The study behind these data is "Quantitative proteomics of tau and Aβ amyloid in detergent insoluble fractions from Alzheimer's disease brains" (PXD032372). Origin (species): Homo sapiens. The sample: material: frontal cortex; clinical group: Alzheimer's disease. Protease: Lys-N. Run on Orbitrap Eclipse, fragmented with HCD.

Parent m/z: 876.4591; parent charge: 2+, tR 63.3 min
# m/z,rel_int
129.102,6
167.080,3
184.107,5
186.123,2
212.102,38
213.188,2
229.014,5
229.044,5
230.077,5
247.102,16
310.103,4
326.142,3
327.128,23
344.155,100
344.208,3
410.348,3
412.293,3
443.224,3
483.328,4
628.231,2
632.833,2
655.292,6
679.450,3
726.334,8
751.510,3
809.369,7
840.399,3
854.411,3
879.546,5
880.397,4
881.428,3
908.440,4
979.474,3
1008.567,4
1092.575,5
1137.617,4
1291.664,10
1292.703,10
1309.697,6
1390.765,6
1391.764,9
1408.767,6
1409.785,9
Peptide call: (cam)-KLIAPVAEEEATVPNN - moderate / K(cam)LIAPVAEEEATVPNN - very weak
Organism: Homo sapiens; Observed mass: 1750.904 Da
Assignments for the first candidate: 344.155 [y3]; 212.102 [internal PN]; 327.128 [y3-NH3]; 247.102 [y2]; 1291.664 [b12-H2O]; 1391.764 [b13-NH3]; 726.334 [y7-H2O]; 1390.765 [b13-H2O]; 1408.767 [b13]; 1309.697 [b12]; 655.292 [internal PVAEEE]; 184.107 [internal PN-CO]; 230.077 [y2-NH3]; 483.328 [b4]; 1137.617 [b10]; 1008.567 [b9]; 679.450 [b6]; 412.293 [b3]; 443.224 [y4]; 186.123 [b1]